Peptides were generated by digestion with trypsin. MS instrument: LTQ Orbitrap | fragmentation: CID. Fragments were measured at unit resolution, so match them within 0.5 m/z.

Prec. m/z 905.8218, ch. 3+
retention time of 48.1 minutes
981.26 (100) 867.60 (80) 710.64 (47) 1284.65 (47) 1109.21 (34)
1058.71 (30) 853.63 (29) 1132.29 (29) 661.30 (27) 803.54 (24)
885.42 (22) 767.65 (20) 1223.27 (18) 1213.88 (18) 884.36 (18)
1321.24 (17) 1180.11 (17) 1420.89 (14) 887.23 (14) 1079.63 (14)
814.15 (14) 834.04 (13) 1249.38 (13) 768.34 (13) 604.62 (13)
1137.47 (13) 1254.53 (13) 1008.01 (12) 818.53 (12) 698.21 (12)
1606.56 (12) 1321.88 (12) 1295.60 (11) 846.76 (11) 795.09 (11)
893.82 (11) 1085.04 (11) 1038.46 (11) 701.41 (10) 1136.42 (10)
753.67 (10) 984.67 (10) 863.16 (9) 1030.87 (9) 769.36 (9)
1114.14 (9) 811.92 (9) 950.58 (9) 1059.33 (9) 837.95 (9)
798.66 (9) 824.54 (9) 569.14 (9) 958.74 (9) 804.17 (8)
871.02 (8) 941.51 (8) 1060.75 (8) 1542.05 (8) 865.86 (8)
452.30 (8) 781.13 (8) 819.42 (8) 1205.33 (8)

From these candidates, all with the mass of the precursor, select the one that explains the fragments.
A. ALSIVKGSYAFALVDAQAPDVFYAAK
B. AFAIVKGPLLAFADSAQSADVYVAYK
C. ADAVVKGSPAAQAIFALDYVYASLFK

Which one? A, ALSIVKGSYAFALVDAQAPDVFYAAK. b and y ions that find a matching peak: 22 for A, 3 for B and 3 for C.

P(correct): 98%
Peaks accounted for: 452.30 [y4], 569.14 [b11++], 604.62 [b12++], 661.30 [b13++], 698.21 [y6], 710.64 [b14++], 768.34 [b15++], 804.17 [b16++], 863.16 [y16++], 867.60 [b17++], 981.26 [y9], 1058.71 [b21++], 1109.21 [y10], 1132.29 [b22++], 1137.47 [b11], 1249.38 [b24++], 1295.60 [y12], 1606.56 [b16]